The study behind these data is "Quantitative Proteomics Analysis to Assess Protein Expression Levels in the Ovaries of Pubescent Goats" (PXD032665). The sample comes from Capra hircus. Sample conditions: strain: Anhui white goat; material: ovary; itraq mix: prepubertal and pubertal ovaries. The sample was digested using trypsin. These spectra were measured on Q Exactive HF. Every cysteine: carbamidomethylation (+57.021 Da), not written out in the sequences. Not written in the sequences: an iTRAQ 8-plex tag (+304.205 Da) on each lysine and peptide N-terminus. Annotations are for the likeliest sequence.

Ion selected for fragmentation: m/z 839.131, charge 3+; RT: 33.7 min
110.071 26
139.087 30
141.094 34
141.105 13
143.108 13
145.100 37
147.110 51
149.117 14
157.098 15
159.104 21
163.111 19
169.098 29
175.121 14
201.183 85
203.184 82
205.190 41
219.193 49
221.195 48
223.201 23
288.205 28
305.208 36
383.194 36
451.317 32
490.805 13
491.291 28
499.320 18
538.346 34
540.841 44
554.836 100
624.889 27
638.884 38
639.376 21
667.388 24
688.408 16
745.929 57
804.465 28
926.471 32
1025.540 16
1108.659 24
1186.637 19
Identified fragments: 451.317 is y1; 538.346 is y2; 667.388 is y3; 926.471 is y6; 1025.540 is y7; 491.291 is b1; 490.805 is b3(2+); 1108.659 is b4; 554.836 is b4(2+); 638.884 is b6(2+); 688.408 is b7(2+); 745.929 is b8(2+); 383.194 is y4-NH3(2+)
Best candidate: WKGQPAVDVSGDESK
Reliability: 0.99
Mods: only the fixed ones
Theoretical neutral mass: 2514.3846 Da
Matched intensity: 34%
Protein match: p97Bcnt protein (p97bcnt, B6F238)
Organism: Capra hircus
Precursor neutral mass: 2514.371 Da